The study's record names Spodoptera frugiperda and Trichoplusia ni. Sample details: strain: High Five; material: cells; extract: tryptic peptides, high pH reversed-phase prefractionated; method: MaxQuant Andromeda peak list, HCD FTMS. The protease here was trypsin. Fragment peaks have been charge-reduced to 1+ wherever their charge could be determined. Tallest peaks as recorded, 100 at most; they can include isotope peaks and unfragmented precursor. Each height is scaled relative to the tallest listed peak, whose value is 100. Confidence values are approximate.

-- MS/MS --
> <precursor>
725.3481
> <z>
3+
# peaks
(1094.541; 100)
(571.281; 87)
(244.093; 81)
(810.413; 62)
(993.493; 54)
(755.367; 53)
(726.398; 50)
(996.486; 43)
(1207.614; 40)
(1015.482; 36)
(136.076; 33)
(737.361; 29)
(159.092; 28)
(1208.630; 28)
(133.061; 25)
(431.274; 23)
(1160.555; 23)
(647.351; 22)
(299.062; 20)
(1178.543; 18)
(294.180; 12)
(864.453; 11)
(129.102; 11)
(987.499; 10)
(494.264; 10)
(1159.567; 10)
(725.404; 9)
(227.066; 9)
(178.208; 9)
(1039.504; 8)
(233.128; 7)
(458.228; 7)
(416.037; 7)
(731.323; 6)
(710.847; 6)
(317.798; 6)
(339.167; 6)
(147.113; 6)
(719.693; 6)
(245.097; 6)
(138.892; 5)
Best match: REGIDPSPYYWYTDQRK
Chance of being right: 0.99
Formula: C99H140N26O30; Backbone bonds with an ion: 8 of 16; Precursor neutral mass: 2173.022 Da
Ions assigned: 571.28: b5; 244.09: internal-DQ; 810.41: y6; 755.37: b7; 996.49: y7; 1015.48: b9; 136.08: Imm-Y; 737.36: b7-H2O; 159.09: Imm-W; 431.27: y3; 1160.56: b10-H2O; 647.35: y5; 1178.54: b10; 129.10: y1-H2O; 1159.57: y8; 147.11: y1; 245.10: internal-DQ isotope